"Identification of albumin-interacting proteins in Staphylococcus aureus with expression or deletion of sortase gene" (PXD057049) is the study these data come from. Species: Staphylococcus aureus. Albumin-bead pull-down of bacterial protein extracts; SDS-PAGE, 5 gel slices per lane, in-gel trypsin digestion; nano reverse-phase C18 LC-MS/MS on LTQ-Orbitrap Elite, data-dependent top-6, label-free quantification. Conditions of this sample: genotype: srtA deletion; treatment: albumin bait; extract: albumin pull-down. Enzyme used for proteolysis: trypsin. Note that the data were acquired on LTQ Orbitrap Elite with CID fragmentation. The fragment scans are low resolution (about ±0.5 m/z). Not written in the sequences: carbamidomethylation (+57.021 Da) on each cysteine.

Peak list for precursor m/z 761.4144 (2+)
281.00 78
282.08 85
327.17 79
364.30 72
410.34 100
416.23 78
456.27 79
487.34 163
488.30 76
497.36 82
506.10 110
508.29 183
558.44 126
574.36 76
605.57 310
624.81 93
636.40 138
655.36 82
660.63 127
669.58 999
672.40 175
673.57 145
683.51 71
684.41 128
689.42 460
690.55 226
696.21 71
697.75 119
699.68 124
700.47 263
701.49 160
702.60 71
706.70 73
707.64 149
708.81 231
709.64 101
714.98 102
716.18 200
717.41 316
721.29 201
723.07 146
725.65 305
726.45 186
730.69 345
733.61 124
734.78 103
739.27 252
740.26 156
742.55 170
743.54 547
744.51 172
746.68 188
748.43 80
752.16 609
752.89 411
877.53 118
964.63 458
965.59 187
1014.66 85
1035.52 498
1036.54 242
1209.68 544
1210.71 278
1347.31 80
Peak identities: no assignments
Peptide candidates: no peptide assigned
Neutral mass: 1520.814 Da